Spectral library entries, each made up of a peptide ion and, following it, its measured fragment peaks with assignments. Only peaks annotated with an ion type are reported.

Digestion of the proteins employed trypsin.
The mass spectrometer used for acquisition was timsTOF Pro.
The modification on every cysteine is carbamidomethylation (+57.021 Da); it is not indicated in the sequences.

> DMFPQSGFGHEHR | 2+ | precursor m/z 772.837
219.078|2.3 = a2
247.074|1.4 = b2
312.175|1.6 = y2
527.748|1.7 = y9++
576.267|50.1 = y10++
635.301|2.3 = y5
649.803|12.9 = y11++
763.320|4.8 = b7
764.369|2.4 = y6-H2O
782.367|2.9 = y6
839.398|6.9 = y7
926.419|19.7 = y8
1037.448|3.0 = y9-NH3
1054.484|1.8 = y9
1133.521|7.5 = y10-H2O
1151.529|96.6 = y10
1370.563|1.4 = b12
1429.637|5.1 = y12
1544.664|100.0 = p
Confidence in the match: confident

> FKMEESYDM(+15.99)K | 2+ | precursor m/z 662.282
276.172|6.2 = b2
294.147|20.2 = y2
390.134|18.5 = internal MEE
407.207|19.9 = b3
409.175|21.6 = y3
507.191|8.3 = b8-NH3++
508.240|19.7 = y4-CH4SO
556.752|19.9 = y9-CH4SO++
572.232|6.4 = y4
588.747|21.9 = y9++
641.252|6.9 = y5-H2O
659.269|12.4 = y5
724.313|14.6 = y6-CH4SO
788.311|48.6 = y6
853.358|33.3 = y7-CH4SO
917.356|53.2 = y7
984.395|81.1 = y8-CH4SO
1048.389|100.0 = y8
Confidence in the match: confident

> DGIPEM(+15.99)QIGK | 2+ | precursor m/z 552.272
258.150|4.1 = a3
389.185|3.8 = internal M(+15.99)QI
400.700|4.9 = y7-H2O++
409.710|8.7 = y7++
445.272|5.7 = y4
502.198|7.8 = internal PEM(+15.99)Q
592.308|4.3 = y5
657.350|12.4 = y6-CH4SO
721.357|5.7 = y6
787.318|3.3 = b7
818.406|100.0 = y7
900.419|3.3 = b8
988.505|3.7 = y9
Confidence in the match: confident